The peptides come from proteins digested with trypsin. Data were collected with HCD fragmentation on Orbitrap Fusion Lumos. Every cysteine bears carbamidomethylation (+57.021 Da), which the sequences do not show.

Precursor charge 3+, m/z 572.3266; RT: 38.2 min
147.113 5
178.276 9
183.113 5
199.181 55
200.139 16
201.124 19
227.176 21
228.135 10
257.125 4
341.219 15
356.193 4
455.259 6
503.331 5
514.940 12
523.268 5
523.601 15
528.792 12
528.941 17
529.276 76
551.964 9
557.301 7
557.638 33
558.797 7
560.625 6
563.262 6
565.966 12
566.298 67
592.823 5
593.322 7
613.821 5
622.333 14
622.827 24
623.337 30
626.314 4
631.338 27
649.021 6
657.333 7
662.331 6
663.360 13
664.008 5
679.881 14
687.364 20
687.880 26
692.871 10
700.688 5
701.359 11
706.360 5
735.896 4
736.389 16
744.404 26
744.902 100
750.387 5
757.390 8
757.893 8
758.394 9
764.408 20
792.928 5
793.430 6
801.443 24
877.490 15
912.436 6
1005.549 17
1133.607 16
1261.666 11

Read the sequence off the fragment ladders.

The precursor at m/z 572.3266 with charge 3+ has a neutral mass of 1713.958 Da.

y series, C-terminal end first, starting from the mass of water plus a proton (19.018):
y1 147.113: +128.095 = K
y 503.331: +356.218 = an unassigned stretch
y 663.360: +160.029 = C(+57.02)
y 764.408: +101.048 = T
y 877.490: +113.082 = L/I
y 1005.549: +128.059 = Q
y 1133.607: +128.058 = Q
y 1261.666: +128.059 = Q
Last y -> MH+ (whole peptide): 453.30 = an unassigned stretch

The b-ion series, read from the N-terminus, with a start of 1.007 (one proton):
b2 227.176: +226.169 = maybe L/I + L/I
b3 341.219: +114.043 = N

Between the cleavages of b 341.219 and y 1261.666, by the precursor mass: 113.09 = L/I

Result: {226.169}NLQQQLTC{356.218}K, incomplete where a mass is shown. Read L as L or I.

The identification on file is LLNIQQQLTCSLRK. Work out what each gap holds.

LL weighs 226.168, for the gap of 226.169.
SLR weighs 356.217, for the gap of 356.218.
Total: 1713.956 Da calculated, 1713.958 Da from the precursor.

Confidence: 0.99
Marked peaks:
147.113 → y1+
183.113 → int SL-H2O
199.181 → a2+
200.139 → y3-NH3++
201.124 → int SL
227.176 → b2+
228.135 → int LN
257.125 → int QQ
341.219 → b3+
356.193 → int NIQ
503.331 → y4+
558.797 → y9-NH3++
622.333 → y10-H2O++
622.827 → y10-NH3++
631.338 → y10++
663.360 → y5+
687.880 → y11++
735.896 → y12-H2O++
736.389 → y12-NH3++
744.902 → y12++
764.408 → y6+
792.928 → y13-NH3++
793.430 → y13-NH3++ isotope
801.443 → y13++
877.490 → y7+
1005.549 → y8+
1133.607 → y9+
1261.666 → y10+